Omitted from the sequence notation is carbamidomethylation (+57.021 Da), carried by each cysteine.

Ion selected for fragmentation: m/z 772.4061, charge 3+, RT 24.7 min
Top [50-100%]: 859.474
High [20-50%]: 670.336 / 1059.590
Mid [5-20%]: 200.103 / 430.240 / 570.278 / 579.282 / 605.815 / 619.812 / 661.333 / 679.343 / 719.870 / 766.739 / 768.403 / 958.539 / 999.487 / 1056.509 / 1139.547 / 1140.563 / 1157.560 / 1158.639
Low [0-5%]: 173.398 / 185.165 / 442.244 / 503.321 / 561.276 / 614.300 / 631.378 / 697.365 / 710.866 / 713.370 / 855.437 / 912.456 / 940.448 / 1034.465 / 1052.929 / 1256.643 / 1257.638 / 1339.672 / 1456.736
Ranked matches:
1) AQGGKPSAASGSGTVTVPMQGTVVK: firm
Calculated mass: 2314.1951 Da | Precursor error: +0.6 ppm | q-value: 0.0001 | From protein: biotin carboxylase (accA1, A0A0D8FYI1) | Species: Ferrimicrobium acidiphilum | Neutral mass: 2314.196 Da | Residues whose order the peaks leave open: A1-Q2, G3-K5, P6-A8, P18-M19, G21-K25
Fragment assignments:
b2 200.103
y8^2+ 430.240
b5 442.244
y5 503.321
b14-18^2+ 570.278
b14^2+ 579.282
internal PMQGTV 614.300
b15-18^2+ 619.812
y6 631.378
b16-18^2+ 670.336
b16^2+ 679.343
b8 697.365
b17-18^2+ 719.870
precursor-17^3+ 766.739
b9 768.403
b10 855.437
y8 859.474
b11 912.456
y9 958.539
b12 999.487
b13 1056.509
y10 1059.590
b14-18 1139.547
b14 1157.560
b16-18 1339.672
b17 1456.736

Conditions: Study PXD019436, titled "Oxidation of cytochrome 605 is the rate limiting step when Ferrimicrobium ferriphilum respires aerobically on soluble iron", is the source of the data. Sample organism: Ferrimicrobium acidiphilum DSM 19497. Conditions of this sample: run type: fraction series; strain: DSM 19497; material: cells; fraction: basic reverse phase fraction 09. Peptides were generated by digestion with trypsin. Spectra were recorded on Orbitrap Fusion using HCD fragmentation.